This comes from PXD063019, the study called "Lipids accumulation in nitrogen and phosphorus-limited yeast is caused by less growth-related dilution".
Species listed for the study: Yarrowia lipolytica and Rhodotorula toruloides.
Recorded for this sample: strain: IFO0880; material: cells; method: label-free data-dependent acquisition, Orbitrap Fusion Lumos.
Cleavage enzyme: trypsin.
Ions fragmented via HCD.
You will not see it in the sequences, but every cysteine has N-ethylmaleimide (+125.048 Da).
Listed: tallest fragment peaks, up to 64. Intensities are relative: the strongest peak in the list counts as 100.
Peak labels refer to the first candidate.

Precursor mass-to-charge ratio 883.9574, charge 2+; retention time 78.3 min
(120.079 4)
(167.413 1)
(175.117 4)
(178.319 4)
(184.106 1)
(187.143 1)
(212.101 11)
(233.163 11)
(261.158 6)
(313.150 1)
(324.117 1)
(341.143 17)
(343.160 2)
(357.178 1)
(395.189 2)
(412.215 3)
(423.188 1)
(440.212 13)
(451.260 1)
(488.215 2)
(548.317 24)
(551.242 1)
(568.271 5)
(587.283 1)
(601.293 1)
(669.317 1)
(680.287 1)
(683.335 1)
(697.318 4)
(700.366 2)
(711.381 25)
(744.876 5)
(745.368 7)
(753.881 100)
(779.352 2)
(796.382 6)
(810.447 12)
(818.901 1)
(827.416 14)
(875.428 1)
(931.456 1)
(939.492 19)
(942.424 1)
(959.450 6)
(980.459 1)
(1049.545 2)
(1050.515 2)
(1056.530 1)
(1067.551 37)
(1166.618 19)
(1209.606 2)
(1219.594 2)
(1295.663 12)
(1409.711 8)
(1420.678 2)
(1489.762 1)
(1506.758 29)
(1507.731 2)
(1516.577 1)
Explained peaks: y12++ (753.88), y8 (1067.55), y12 (1506.76), y5 (711.38), y4 (548.32), y7 (939.49), y9 (1166.62), PNE internal (341.14), y13++ (827.42), PNEV internal (440.21), y6 (810.45), y10 (1295.66), a2 (233.16), PN internal (212.10), y11 (1409.71), y12-NH3++ (745.37), b2 (261.16), PNEVQ internal (568.27), y12-H2O++ (744.88), PNEVQE internal (697.32), Imm-F (120.08), y1 (175.12), y8-NH3 (1050.52), b6 (700.37), b10 (1219.59), NEV internal (343.16), y8-H2O (1049.55), FPNE internal (488.22), y13-NH3++ (818.90), PN-CO internal (184.11), b6-NH3 (683.34), b9 (1056.53), b5 (601.29), EVQ internal (357.18), y3 (451.26)
Sequence: IFPNEVQEVYPYLR (high)
Modifications: none
Theoretical neutral mass: 1765.9039 Da
Intensity explained: 90%
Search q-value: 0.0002
Neutral mass: 1765.900 Da